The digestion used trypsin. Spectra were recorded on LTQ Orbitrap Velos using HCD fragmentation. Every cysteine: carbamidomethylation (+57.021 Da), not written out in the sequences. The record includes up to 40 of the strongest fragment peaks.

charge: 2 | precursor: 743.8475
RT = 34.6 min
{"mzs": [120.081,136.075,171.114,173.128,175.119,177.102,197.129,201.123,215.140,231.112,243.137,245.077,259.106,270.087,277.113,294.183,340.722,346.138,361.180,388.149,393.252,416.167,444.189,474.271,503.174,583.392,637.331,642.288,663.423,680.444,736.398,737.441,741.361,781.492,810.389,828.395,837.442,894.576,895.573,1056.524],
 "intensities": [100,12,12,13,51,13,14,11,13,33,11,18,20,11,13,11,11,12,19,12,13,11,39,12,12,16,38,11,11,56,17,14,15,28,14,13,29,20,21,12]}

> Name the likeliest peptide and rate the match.
(-17.03)-QFEDFTVYLGER
Confidence in the match: 99%

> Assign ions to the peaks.
120.081 (immonium F), 175.119 (y(1)), 637.331 (y(5)), 231.112 (a(2)), 837.442 (y(7)), 259.106 (b(2)), 361.180 (y(3)), 245.077 (int(ED)), 736.398 (y(6)), 173.128 (int(TV-CO)), 474.271 (y(4)), 136.075 (immonium Y), 503.174 (b(4)), 171.114 (int(LG)), 388.149 (b(3)), 201.123 (int(TV))

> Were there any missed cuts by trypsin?
No, none.

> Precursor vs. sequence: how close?
The calculated m/z is 743.8461, so the error is +1.9 ppm.

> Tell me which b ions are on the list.
b2, b3 and b4.

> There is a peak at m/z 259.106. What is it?
The m/z 259.106 peak is b(2), meaning the first 2 residues (QF), charge 1+.